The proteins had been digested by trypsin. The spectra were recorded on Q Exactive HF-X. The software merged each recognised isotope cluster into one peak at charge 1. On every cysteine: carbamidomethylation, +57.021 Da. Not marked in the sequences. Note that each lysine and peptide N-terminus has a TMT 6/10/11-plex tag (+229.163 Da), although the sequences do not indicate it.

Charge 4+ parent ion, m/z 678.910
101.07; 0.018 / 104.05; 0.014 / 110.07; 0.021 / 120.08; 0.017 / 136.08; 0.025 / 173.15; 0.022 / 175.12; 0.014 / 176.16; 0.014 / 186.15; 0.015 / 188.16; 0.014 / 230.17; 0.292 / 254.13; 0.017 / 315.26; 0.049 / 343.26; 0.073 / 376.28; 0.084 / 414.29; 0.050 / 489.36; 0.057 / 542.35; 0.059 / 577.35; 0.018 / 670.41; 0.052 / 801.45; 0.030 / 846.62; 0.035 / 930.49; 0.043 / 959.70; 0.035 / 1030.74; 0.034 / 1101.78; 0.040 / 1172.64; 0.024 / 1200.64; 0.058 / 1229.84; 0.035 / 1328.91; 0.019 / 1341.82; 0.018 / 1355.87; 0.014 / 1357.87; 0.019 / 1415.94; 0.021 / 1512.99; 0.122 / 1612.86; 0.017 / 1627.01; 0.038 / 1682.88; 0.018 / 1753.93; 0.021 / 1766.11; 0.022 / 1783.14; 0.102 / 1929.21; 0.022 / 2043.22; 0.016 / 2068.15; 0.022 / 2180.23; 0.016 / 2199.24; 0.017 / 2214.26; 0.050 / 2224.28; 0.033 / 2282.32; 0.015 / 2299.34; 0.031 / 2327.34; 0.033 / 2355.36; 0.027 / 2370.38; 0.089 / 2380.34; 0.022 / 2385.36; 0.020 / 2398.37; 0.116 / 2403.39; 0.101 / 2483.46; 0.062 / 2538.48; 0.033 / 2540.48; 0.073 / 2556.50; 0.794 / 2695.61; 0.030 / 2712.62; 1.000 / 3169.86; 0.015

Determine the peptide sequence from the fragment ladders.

The neutral mass calculated from the precursor m/z 678.910 and charge 4+ is 2711.611 Da.

y-ion series, C-terminus onward, starting at 19.018 (water plus a proton):
y1 376.28: +357.26 = K(+229.16)
y2 489.36: +113.08 = L/I
y3 846.62: +357.26 = K(+229.16)
y4 959.70: +113.08 = L/I
y5 1030.74: +71.04 = A
y6 1101.78: +71.04 = A
y7 1229.84: +128.06 = Q
y8 1328.91: +99.07 = V
y9 1415.94: +87.03 = S
y10 1512.99: +97.05 = P
y12 1783.14: +270.15 = perhaps N + R (order unknown)
y14 2043.22: +260.08 = perhaps E + M (order unknown)
y16 2299.34: +256.12 = a gap consistent with Q + Q
y17 2370.38: +71.04 = A
From the final y ion to the full peptide (MH+): 342.24 = L/I with the terminal +229.16

b ions, from the N-terminus, starting at a proton (1.007):
b1 343.26: +342.25 = L/I with the terminal +229.16
b2 414.29: +71.03 = A
b3 542.35: +128.06 = Q
b4 670.41: +128.06 = Q
b5 801.45: +131.04 = M
b6 930.49: +129.04 = E
b8 1200.64: +270.15 = perhaps N + R (order unknown)
b ion 1682.88: +482.24 = a stretch that the mass alone does not identify
b ion 1753.93: +71.05 = A
b ion 2224.28: +470.35 = perhaps K(+229.16) + L/I (order unknown)
Interval from the last b ion to the full peptide (MH+ less H2O): 470.33 = perhaps K(+229.16) + L/I (order unknown)

Partial sequence: LAQQME(270.15 Da)PSVQAALKLK. L is written for L/I.

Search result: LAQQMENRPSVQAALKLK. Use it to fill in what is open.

- NR: calculated 270.144, observed 270.15
The whole peptide comes to 2711.609 Da, against 2711.611 measured.

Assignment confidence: 0.99
Ion assignments:
precursor 2712.62
intact tag 230.17
y10 1512.99
y12 1783.14
y17 2370.38
y1 376.28
b1 343.26
b3 542.35
b8 1200.64
y2 489.36
b4 670.41
b2 414.29
a1 315.26
b6 930.49
y6 1101.78
y7 1229.84
y3 846.62
y4 959.70
y5 1030.74
b16 2224.28
y16 2299.34
b5 801.45
a8 1172.64
y12-NH3 1766.11
y9 1415.94
b14 1753.93
y8 1328.91
b13 1682.88
imm Q 101.07
y14 2043.22
y16-NH3 2282.32
imm M 104.05